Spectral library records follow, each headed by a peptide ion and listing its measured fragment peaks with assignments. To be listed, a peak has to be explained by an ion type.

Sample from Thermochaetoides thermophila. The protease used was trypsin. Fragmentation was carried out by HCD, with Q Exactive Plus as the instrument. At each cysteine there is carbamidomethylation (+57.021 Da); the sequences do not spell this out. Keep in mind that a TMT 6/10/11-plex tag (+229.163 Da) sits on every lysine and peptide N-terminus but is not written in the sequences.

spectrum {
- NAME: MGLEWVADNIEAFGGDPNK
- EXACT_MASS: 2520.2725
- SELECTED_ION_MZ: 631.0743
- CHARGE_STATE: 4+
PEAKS
120.081: 0.21 [immonium F]
159.091: 0.30 [immonium W]
171.112: 0.01 [internal-GL]
187.072: 0.02 [internal-AD]
191.118: 0.04 [internal-AF-CO]
200.139: 0.03 [internal-NI-CO]
201.087: 0.04 [internal-EA]
205.097: 0.03 [internal-FG]
212.103: 0.04 [internal-PN]
213.087: 0.02 [internal-DP]
219.112: 0.03 [internal-AF]
228.134: 0.03 [internal-NI]
230.077: 0.11 [internal-DN]
230.170: 0.10 [cleaved tag]
243.133: 0.03 [internal-LE]
262.118: 0.03 [internal-FGG]
285.675: 0.08 [y3-NH3++]
286.139: 0.02 [internal-VAD]
294.189: 0.70 [y3++]
301.113: 0.11 [internal-ADN]
314.170: 0.02 [internal-IEA]
343.161: 0.03 [internal-DNI]
351.702: 0.03 [y4++]
357.175: 0.02 [internal-NIE]
361.210: 0.02 [b1]
376.275: 0.24 [y1]
377.145: 0.15 [internal-FGGD]
400.182: 0.02 [internal-VADN]
414.197: 0.03 [internal-ADNI]
418.231: 0.04 [b2]
428.213: 0.01 [internal-NIEA]
472.202: 0.02 [internal-DNIE]
473.256: 0.09 [y7-H2O++]
473.292: 0.05 [y2-NH3]
482.258: 0.03 [y7++]
490.318: 0.41 [y2]
503.320: 0.03 [a3]
508.774: 0.04 [y8-H2O++]
531.315: 0.14 [b3]
569.361: 0.02 [y3-H2O]
570.343: 0.04 [y3-NH3]
587.370: 1.00 [y3]
660.358: 0.77 [b4]
702.398: 0.06 [y4]
759.419: 0.08 [y5]
799.419: 0.01 [y6-NH3]
816.443: 0.32 [y6]
828.434: 0.01 [b5-H2O]
846.437: 0.67 [b5]
917.511: 0.03 [a6]
945.505: 0.27 [b6]
963.508: 0.10 [y7]
1016.542: 0.09 [b7]
1034.547: 0.07 [y8]
1131.568: 0.08 [b8]
1163.587: 0.04 [y9]
1245.612: 0.11 [b9]
1358.694: 0.01 [b10]
}
Reliability: 99%

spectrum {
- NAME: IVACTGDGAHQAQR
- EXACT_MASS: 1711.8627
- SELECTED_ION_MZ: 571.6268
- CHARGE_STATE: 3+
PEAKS
110.071: 0.50 [immonium H]
133.043: 0.28 [immonium C(cam)]
173.055: 0.03 [internal-GD]
175.118: 0.30 [y1]
209.103: 0.04 [internal-AH]
230.077: 0.04 [internal-GDG]
230.170: 0.17 [cleaved tag]
266.124: 0.13 [internal-HQ]
274.103: 0.09 [internal-TGD]
286.150: 0.03 [y2-NH3]
303.177: 0.11 [y2]
315.258: 0.11 [a1]
320.169: 0.79 [y5++]
331.124: 0.04 [internal-TGDG]
343.253: 0.30 [b1]
355.687: 0.10 [y6++]
374.213: 0.46 [y3]
375.685: 0.04 [y7-NH3++]
384.198: 0.53 [y7++]
394.182: 0.04 [internal-GAHQ]
414.326: 0.05 [a2]
434.133: 0.05 [internal-CTGD]
441.712: 0.10 [y8++]
442.321: 0.57 [b2]
465.216: 0.05 [internal-HQAQ]
470.221: 0.10 [y9++]
484.262: 0.08 [y4-H2O]
485.244: 0.11 [y4-NH3]
485.363: 0.05 [a3]
502.272: 1.00 [y4]
511.740: 0.03 [y10-H2O++]
513.359: 0.95 [b3]
520.746: 0.08 [y10++]
565.623: 0.32 [precursor-H2O+++]
565.956: 0.41 [precursor-NH3+++]
600.760: 0.06 [y11++]
606.305: 0.14 [b10++]
622.304: 0.06 [y5-NH3]
636.278: 0.06 [y12++]
639.331: 0.89 [y5]
645.394: 0.13 [a4]
670.335: 0.16 [b11++]
673.389: 0.61 [b4]
685.812: 0.07 [y13++]
705.852: 0.08 [b12++]
710.368: 0.19 [y6]
746.444: 0.04 [a5]
750.363: 0.05 [y7-NH3]
767.389: 0.58 [y7]
769.878: 0.08 [b13++]
774.436: 0.17 [b5]
831.457: 0.11 [b6]
882.416: 0.32 [y8]
921.425: 0.04 [y9-H2O]
922.418: 0.06 [y9-NH3]
939.438: 0.54 [y9]
946.485: 0.57 [b7]
1003.506: 0.35 [b8]
1022.480: 0.04 [y10-H2O]
1040.485: 0.28 [y10]
1046.549: 0.15 [a9]
1056.537: 0.05 [b9-H2O]
1074.543: 0.49 [b9]
1200.514: 0.07 [y11]
1271.551: 0.07 [y12]
}
Reliability: 99%

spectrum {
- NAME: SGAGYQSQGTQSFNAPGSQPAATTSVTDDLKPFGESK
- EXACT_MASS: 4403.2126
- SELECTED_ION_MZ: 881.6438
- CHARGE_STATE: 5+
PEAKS
101.071: 0.09 [immonium Q]
120.080: 0.08 [immonium F]
136.075: 0.21 [immonium Y]
141.102: 0.07 [internal-AP-CO]
155.081: 0.11 [internal-PG]
169.097: 0.12 [internal-AP]
198.087: 0.07 [internal-QS-H2O]
216.098: 0.12 [internal-QS]
224.103: 0.08 [internal-PGS-H2O]
230.170: 0.33 [cleaved tag]
240.134: 0.13 [internal-PAA]
242.113: 0.10 [internal-PGS]
341.181: 0.06 [internal-PAAT]
349.149: 0.06 [internal-GYQ]
370.171: 0.36 [internal-PGSQ]
374.166: 0.05 [internal-SQGT]
376.275: 0.14 [y1]
420.187: 0.07 [internal-AGYQ]
445.260: 0.10 [b3]
463.306: 0.14 [y2]
471.349: 0.05 [internal-LK]
502.281: 0.38 [b4]
586.376: 0.04 [internal-DLK]
625.878: 0.11 [y7++]
637.349: 0.11 [a5]
649.372: 0.15 [y4]
665.345: 0.49 [b5]
682.421: 0.31 [y8++]
739.933: 0.27 [y9++]
765.408: 0.10 [a6]
774.758: 0.05 [y18+++]
793.403: 0.64 [b6]
796.444: 0.06 [y5]
797.447: 0.20 [y10++]
847.971: 0.57 [y11++]
862.430: 0.09 [b7-H2O]
893.492: 1.00 [y6]
897.506: 0.29 [y12++]
897.813: 0.12 [y22+++]
941.021: 0.45 [y13++]
980.498: 0.07 [a8]
990.476: 0.06 [b8-H2O]
991.549: 0.33 [y14++]
1008.494: 0.40 [b8]
1042.069: 0.36 [y15++]
1065.513: 0.14 [b9]
1077.586: 0.28 [y16++]
1113.108: 0.09 [y17++]
1152.627: 0.12 [y18-H2O++]
1161.634: 0.60 [y18++]
1166.563: 0.18 [b10]
1294.619: 0.11 [b11]
1346.207: 0.08 [y22++]
1363.829: 0.04 [y8]
}
Reliability: 99%

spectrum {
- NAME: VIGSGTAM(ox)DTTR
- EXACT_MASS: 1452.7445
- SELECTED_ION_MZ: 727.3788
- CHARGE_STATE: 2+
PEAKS
175.118: 0.04 [y1]
230.169: 0.07 [cleaved tag]
259.139: 0.02 [y2-NH3]
276.166: 0.01 [y2]
301.243: 0.06 [a1]
329.237: 0.09 [b1]
377.213: 0.08 [y3]
414.327: 0.03 [a2]
442.321: 0.04 [b2]
499.343: 0.02 [b3]
558.377: 0.01 [a4]
586.374: 0.01 [b4]
695.379: 1.00 [precursor-CH4SO++]
718.372: 0.02 [precursor-H2O++]
718.874: 0.02 [precursor-H2O++ isotope]
744.444: 0.02 [b6]
815.480: 0.03 [b7]
891.415: 0.02 [y9-CH4SO]
898.518: 0.01 [b8-CH4SO]
948.435: 0.06 [y10-CH4SO]
1012.435: 0.02 [y10]
1013.546: 0.06 [b9-CH4SO]
1061.519: 0.09 [y11-CH4SO]
1077.546: 0.02 [b9]
1125.517: 0.04 [y11]
1160.587: 0.02 [b10-H2O]
}
Reliability: 99%